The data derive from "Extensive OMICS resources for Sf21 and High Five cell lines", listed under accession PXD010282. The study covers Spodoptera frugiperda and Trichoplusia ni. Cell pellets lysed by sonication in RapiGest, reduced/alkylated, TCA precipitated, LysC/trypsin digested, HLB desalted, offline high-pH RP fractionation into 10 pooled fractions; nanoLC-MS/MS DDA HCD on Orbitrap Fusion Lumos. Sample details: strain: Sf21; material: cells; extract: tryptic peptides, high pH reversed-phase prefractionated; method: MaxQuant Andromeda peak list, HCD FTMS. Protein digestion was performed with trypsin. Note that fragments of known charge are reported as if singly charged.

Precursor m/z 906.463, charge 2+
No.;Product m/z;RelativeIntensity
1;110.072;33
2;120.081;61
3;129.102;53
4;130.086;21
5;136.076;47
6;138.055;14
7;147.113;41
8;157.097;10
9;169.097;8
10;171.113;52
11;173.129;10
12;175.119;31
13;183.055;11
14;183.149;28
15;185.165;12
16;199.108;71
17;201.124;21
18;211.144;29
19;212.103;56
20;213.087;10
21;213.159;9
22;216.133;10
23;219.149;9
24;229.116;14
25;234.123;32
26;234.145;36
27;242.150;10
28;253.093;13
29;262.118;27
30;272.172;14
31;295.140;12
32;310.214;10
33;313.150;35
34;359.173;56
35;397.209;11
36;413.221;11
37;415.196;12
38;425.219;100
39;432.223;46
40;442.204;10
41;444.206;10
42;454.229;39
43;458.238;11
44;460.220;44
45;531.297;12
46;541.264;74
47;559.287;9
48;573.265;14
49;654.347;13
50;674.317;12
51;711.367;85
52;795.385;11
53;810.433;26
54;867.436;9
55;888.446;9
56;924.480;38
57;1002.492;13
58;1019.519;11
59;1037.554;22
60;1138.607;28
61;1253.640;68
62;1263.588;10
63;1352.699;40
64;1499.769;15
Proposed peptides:
1) TPNFVDTLNVGLSGYSK (99%)
Mods: none
Intensity explained: 76%
Backbone bonds with an ion: 15 of 16
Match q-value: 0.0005
Neutral mass: 1810.911 Da
Interpreted peaks: 120.081 [Imm-F]; 129.102 [y1-H2O]; 130.086 [y1-NH3]; 136.076 [Imm-Y]; 147.113 [y1]; 157.097 [internal VG]; 171.113 [a2]; 173.129 [internal LS-CO]; 199.108 [b2]; 201.124 [internal LS]; 212.103 [internal PN]; 216.133 [y2-H2O]; 234.123 [internal NF-CO]; 234.145 [y2]; 262.118 [internal NF]; 295.140 [b3-H2O]; 313.150 [b3]; 359.173 [internal PNF]; 397.209 [y3]; 432.223 [a4]; 442.204 [b4-H2O]; 444.206 [internal DTLN]; 454.229 [y4]; 458.238 [internal PNFV]; 460.220 [b4]; 531.297 [a5]; 541.264 [y5]; 559.287 [b5]; 573.265 [internal PNFVD]; 654.347 [y6]; 674.317 [b6]; 711.367 [y7]; 810.433 [y8]; 888.446 [b8]; 924.480 [y9]; 1002.492 [b9]; 1037.554 [y10]; 1138.607 [y11]; 1253.640 [y12]; 1352.699 [y13]; 1499.769 [y14]